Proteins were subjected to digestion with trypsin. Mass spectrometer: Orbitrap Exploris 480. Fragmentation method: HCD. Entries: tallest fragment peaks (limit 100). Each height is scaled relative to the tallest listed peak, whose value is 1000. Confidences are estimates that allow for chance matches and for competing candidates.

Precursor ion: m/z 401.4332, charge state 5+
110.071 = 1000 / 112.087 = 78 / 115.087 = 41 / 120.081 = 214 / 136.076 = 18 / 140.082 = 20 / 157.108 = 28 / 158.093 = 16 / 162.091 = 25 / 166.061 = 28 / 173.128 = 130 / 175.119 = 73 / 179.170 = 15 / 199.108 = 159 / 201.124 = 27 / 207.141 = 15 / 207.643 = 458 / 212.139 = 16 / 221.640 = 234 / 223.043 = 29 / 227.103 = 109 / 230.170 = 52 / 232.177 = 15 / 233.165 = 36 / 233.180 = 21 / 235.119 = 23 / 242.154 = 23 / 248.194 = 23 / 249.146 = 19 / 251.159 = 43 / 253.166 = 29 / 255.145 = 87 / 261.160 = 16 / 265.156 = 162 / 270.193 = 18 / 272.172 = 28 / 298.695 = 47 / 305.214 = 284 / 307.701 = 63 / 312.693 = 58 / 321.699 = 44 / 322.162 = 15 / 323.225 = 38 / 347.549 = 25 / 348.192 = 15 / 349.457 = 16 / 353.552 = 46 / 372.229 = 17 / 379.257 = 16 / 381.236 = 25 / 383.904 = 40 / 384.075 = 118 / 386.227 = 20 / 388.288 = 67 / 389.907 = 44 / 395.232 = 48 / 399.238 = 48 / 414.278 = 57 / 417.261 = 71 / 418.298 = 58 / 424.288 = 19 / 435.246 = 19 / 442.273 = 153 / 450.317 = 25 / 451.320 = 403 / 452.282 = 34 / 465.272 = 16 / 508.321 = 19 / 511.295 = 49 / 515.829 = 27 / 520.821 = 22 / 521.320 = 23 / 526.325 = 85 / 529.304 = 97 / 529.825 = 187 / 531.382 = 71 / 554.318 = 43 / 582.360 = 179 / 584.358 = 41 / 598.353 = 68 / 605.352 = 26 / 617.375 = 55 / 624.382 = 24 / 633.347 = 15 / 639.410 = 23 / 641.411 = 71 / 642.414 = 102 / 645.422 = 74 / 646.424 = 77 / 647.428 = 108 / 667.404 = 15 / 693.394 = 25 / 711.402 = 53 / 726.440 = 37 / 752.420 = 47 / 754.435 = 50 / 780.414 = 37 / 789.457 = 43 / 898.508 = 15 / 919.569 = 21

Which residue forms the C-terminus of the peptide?
Lysine, written K.

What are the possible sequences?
{"(tmtpro)-HSLFIRHPEMK(tmtpro)": 0.99}

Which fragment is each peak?
imm(H) = 110.071 | y1 = 451.320 | intact tag = 305.214 | b1(2+) = 221.640 | imm(F) = 120.081 | b6(2+) = 529.825 | y2 = 582.360 | b2(2+) = 265.156 | internal PE-CO = 199.108 | b1 = 442.273 | internal SL-CO = 173.128 | internal PE = 227.103 | b2 = 529.304 | imm(R-NH3) = 112.087 | internal FIR = 417.261 | b7(2+) = 598.353 | b3-H2O(2+) = 312.693 | a1 = 414.278 | y3 = 711.402 | b2-H2O = 511.295 | b7(3+) = 399.238 | b4(2+) = 395.232 | b6(3+) = 353.552 | b3(2+) = 321.699 | b4 = 789.457 | internal FIRH = 554.318 | internal LF-CO = 233.165 | internal SL = 201.124 | y3-H2O = 693.394 | b3-H2O = 624.382 | internal HP = 235.119 | b6-H2O(2+) iso1 = 521.320 | b6-H2O(2+) = 520.821 | b4-H2O(2+) = 386.227 | internal IR = 270.193 | internal LF = 261.160 | internal SLF = 348.192

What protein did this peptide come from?
Protein CREG1 (CREG1, O75629), residues 169 to 179.